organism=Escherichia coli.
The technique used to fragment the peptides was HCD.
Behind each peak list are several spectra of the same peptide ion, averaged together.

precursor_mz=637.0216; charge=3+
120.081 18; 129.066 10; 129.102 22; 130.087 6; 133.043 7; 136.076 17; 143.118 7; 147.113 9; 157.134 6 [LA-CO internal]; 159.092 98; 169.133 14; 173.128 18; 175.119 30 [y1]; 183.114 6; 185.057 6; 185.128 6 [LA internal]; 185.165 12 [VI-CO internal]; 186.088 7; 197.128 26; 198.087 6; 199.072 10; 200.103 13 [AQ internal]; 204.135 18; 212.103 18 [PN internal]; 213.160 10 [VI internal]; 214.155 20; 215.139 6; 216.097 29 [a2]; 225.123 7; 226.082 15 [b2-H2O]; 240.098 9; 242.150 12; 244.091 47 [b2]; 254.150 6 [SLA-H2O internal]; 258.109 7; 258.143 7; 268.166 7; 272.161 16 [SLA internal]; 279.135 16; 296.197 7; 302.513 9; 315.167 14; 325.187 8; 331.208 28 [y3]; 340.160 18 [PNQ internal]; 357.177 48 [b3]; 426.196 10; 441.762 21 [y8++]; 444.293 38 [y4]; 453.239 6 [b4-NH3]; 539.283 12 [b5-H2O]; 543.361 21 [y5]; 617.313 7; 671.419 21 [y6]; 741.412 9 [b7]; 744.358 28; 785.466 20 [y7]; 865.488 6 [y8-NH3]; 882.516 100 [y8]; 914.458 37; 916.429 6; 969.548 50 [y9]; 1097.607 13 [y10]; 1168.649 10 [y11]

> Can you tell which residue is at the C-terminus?
That is arginine (R).

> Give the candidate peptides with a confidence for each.
* NELLSLAAQSPNQVIGVR (99%)